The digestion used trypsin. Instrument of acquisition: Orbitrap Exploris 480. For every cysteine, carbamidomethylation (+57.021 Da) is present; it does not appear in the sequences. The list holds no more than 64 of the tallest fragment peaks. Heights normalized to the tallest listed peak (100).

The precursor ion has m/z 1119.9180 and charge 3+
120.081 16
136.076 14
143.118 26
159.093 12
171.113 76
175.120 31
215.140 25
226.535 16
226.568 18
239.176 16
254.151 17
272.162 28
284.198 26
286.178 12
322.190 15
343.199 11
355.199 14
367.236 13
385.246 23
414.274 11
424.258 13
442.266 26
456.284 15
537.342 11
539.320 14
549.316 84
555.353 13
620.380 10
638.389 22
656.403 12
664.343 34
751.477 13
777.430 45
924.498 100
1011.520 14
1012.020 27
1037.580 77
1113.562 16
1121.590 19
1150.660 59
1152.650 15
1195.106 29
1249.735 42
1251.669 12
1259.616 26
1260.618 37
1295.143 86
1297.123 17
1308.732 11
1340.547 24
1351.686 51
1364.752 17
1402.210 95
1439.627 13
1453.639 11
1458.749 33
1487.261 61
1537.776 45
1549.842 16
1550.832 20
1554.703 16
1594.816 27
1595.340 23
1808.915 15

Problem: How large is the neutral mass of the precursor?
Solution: Subtract 1.00728 from the m/z and multiply the result by 3: 3356.732 Da.

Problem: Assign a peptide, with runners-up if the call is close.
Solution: VALTGLTIAEYFRDEEGQDVLLFIDNIFR
Confidence: 99%

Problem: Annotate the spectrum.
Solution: {"120.081": "imm F", "136.076": "imm Y", "143.118": "a2+", "171.113": "b2+", "175.120": "y1+", "215.140": "LT internal", "254.151": "LTG-H2O internal", "272.162": "LTG internal", "284.198": "b3+", "286.178": "ALT internal", "322.190": "y2+", "343.199": "ALTG internal", "367.236": "b4-H2O+", "385.246": "b4+", "414.274": "a5+", "424.258": "b5-H2O+", "442.266": "b5+", "537.342": "b6-H2O+", "549.316": "y4+", "555.353": "b6+", "638.389": "b7-H2O+", "656.403": "b7+", "664.343": "y5+", "751.477": "b8-H2O+", "777.430": "y6+", "924.498": "y7+", "1037.580": "y8+", "1113.562": "y18++", "1150.660": "y9+", "1195.106": "y19++", "1249.735": "y10+", "1259.616": "y20++", "1295.143": "y21++", "1351.686": "y22++", "1364.752": "y11+", "1402.210": "y23++", "1458.749": "y24++", "1487.261": "y25++", "1537.776": "y26++", "1549.842": "y13+", "1550.832": "b14+", "1808.915": "b16+"}

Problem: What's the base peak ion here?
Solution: m/z: 924.498 | Ion: y7+ | Description: the last 7 residues (FIDNIFR), charge 1+

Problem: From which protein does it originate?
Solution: ATP synthase subunit beta (DAEQUDRAFT_690100, A0A165QPP8, Daedalea quercina), residues 292 to 320; it is shared, with other genes numbering 1.

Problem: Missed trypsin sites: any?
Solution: 1 missed, following R13.

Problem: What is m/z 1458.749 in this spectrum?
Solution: What appears at m/z 1458.749 is y24++, namely the last 24 residues (LTIAEYFRDEEGQDVLLFIDNIFR), charge 2+.